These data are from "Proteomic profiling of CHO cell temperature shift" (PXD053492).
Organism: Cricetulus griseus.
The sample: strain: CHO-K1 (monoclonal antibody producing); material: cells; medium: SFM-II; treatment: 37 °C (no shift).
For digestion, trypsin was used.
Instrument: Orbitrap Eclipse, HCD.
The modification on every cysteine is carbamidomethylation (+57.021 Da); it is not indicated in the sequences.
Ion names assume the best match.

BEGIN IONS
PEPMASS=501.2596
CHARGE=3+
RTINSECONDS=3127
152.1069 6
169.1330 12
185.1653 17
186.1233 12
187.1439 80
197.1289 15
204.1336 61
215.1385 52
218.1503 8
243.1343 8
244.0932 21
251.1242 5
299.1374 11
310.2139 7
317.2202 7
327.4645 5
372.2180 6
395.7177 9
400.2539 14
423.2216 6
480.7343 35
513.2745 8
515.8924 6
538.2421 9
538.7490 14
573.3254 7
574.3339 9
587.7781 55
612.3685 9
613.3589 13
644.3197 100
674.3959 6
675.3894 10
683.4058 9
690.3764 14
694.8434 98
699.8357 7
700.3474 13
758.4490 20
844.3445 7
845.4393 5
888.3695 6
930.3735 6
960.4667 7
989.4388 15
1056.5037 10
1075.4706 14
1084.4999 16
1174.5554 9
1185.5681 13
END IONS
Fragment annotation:
152.1069 → y3^2
186.1233 → y2-18
187.1439 → a2
197.1289 → b2-18
204.1336 → y2
215.1385 → b2
310.2139 → b3-18
400.2539 → y4
423.2216 → y7^2
480.7343 → y8^2
538.2421 → y9^2
587.7781 → y10^2
644.3197 → y11^2
694.8434 → y12^2
845.4393 → y7
960.4667 → y8
1075.4706 → y9
1084.4999 → b9-18
1174.5554 → y10
Potential peptides:
1) ITLVDDRECPVGK: firm, 99%
PTMs: only the fixed ones; Theoretical neutral mass: 1500.7606 Da; Explained intensity: 66%; Bonds covered: 9 of 12
Probably mixed in: KAEIGIAMGSGTAVAK, 3+, precursor 501.94. Ions: y2 218.1503, y3 317.2202, b6 612.3685, b7 683.4058, y8 690.3764